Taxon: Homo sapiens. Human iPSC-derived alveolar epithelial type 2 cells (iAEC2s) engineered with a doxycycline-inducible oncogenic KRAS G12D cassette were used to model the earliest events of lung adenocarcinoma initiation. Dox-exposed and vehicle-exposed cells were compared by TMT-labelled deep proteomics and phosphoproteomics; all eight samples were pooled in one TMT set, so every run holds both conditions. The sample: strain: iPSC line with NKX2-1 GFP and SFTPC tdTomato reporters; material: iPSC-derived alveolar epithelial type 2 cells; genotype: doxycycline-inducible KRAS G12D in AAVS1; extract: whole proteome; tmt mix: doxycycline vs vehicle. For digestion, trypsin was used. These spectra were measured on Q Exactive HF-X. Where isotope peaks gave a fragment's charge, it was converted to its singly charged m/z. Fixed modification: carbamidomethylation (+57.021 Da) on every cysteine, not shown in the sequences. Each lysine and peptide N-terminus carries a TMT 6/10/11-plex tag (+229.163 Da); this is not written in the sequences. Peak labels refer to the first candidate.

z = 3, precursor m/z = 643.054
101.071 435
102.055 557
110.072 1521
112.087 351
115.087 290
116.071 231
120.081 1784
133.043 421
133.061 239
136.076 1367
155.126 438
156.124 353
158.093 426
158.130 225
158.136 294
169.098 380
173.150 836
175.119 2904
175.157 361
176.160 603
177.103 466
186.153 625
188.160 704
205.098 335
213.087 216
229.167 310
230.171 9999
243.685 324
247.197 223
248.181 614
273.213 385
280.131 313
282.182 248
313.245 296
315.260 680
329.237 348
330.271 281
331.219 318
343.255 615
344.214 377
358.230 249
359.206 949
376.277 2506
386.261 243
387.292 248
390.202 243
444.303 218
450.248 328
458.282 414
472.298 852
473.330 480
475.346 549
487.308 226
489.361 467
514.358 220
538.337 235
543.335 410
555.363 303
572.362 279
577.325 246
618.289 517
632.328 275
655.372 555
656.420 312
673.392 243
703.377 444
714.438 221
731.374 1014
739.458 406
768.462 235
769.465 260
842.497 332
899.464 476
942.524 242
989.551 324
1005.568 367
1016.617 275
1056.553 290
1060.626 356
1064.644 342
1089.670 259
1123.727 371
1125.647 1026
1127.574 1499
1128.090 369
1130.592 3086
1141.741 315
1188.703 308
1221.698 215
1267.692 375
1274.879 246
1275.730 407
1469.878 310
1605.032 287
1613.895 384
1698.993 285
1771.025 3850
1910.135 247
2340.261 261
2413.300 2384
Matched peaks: {"immonium Y": 136.076, "intact tag": 230.171, "a1": 315.260, "b1": 343.255, "y1": 376.277, "b2": 458.282, "y2": 489.361, "y4": 739.458, "b5": 1016.617, "b7": 1188.703, "b8": 1275.730, "y9": 1469.878}
Peptide: IDKNSTASYLK (90%)
Modified residues: only the fixed ones
Theoretical neutral mass: 1926.1395 Da
Species: Homo sapiens